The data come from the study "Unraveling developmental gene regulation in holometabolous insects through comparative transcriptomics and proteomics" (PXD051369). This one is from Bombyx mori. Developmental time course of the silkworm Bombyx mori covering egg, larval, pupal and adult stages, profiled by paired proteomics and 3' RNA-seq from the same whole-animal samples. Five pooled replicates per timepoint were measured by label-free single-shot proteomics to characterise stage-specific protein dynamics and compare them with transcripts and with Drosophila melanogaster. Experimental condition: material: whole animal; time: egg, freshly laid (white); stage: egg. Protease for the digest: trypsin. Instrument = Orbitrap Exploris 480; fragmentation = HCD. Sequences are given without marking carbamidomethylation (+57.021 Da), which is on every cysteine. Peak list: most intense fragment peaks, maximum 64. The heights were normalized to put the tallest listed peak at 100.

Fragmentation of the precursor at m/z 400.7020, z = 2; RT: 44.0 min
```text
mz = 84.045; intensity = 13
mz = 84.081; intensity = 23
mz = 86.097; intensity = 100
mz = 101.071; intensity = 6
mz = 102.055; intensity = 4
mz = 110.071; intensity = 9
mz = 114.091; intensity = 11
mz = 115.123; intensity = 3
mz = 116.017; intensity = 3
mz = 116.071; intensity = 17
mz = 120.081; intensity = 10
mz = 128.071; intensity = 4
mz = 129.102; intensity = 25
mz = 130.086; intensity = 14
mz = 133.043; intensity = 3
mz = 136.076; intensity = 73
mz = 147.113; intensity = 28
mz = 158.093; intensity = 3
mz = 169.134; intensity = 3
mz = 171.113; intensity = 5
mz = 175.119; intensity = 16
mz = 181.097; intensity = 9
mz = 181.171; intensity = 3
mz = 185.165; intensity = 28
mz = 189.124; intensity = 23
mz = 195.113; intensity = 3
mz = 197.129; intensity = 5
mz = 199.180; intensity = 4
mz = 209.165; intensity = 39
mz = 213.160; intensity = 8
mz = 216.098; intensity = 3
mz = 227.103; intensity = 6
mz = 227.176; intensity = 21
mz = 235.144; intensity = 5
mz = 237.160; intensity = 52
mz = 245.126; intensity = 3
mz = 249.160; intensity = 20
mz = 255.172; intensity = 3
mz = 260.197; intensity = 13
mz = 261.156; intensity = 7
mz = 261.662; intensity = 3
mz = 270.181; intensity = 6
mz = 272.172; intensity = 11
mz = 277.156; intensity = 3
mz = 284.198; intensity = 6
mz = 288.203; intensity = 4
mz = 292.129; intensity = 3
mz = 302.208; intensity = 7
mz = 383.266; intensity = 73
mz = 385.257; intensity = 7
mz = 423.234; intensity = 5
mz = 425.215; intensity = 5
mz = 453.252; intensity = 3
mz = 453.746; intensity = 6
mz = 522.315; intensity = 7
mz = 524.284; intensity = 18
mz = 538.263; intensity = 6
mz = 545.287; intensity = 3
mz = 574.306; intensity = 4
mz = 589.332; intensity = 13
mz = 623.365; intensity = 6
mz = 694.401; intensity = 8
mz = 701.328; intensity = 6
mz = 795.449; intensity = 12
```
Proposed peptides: {"VPVTCQP": 0.90}
PTMs: only the fixed ones; Formula: C34H57N9O11S; Monoisotopic mass: 799.3898 Da; Explained intensity: 7%; Backbone bonds with an ion: 3 of 6; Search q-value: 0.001; Observed mass: 799.389 Da; Stretches of unproven order: V3-Q6
Fragment assignments: {"y1": 116.07, "y6": 701.33, "b2": 197.13, "y2-17": 227.10, "a2": 169.13, "imm(Q-17)": 84.05, "imm(Q)": 101.07, "imm(C(cam))": 133.04}